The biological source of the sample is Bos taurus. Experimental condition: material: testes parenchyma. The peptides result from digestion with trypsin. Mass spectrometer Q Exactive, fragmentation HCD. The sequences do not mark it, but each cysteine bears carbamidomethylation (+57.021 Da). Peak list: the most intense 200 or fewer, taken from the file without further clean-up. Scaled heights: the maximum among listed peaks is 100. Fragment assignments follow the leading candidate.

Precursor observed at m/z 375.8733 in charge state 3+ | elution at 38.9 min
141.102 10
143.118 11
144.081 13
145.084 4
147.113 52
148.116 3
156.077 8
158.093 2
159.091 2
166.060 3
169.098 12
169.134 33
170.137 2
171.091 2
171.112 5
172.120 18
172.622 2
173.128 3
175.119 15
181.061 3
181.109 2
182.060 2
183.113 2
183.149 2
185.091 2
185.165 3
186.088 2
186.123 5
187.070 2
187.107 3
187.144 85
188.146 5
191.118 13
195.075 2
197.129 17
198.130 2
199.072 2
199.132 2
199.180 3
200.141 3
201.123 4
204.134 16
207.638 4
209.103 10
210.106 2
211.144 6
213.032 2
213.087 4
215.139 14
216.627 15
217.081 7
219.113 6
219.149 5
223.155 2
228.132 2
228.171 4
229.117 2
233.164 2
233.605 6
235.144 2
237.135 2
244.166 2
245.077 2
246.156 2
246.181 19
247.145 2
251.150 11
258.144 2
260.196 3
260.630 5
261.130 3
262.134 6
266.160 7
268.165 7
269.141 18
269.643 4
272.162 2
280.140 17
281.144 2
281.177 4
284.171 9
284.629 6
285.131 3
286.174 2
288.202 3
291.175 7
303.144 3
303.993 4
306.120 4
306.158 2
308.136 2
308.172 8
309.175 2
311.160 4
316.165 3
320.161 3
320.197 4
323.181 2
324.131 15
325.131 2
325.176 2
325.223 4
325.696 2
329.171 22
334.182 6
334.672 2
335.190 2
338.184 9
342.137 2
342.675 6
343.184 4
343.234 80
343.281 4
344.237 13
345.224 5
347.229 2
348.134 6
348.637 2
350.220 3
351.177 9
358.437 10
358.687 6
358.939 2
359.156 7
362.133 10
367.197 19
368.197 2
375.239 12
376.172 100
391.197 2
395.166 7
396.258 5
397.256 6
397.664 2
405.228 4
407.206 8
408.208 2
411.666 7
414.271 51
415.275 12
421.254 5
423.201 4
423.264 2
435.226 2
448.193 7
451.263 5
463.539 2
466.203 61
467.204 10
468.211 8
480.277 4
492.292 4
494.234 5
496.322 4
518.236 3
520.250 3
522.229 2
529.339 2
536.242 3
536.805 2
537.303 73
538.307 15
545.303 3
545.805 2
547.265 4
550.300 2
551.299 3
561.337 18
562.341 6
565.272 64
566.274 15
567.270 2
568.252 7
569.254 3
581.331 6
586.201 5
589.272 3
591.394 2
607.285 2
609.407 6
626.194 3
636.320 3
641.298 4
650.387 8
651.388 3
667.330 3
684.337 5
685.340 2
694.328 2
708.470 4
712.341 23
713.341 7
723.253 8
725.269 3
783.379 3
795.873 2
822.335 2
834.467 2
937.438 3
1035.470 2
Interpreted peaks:
  147.11 y1 +K
  246.18 y2 +V
  343.23 y3 +P
  172.12 y3++
  414.27 y4 +A
  207.64 y4++
  561.34 y5 +F
  281.18 y5++
  280.14 b3 +AAH
  351.18 b4 +A
  466.20 b5 +D
  233.61 b5++
  565.27 b6 +V
  712.34 b7 +F
  783.38 b8 +A
  228.17 y2-H2O
  325.22 y3-H2O
  396.26 y4-H2O
  448.19 b5-H2O
  547.27 b6-H2O
  694.33 b7-H2O
  323.18 a4
  268.17 APV internal
  316.17 FAP internal
  324.13 HAD internal
  395.17 AHAD internal
  423.20 HADV internal
  148.12 y1 13C
  172.62 y3++ 13C
  281.14 b3 13C
  325.13 HAD internal 13C
  344.24 y3 13C
  415.28 y4 13C
  467.20 b5 13C
  562.34 y5 13C
  566.27 b6 13C
  713.34 b7 13C
Proposed peptide: AAHADVFAPVK (confidence 0.99)
Mods: none
Monoisotopic mass: 1124.5978 Da
Matched intensity: 35%
From protein: Hexosyltransferase (CHPF, E1BMM8)
Precursor neutral mass: 1124.598 Da
Residues whose order the peaks leave open: A1-H3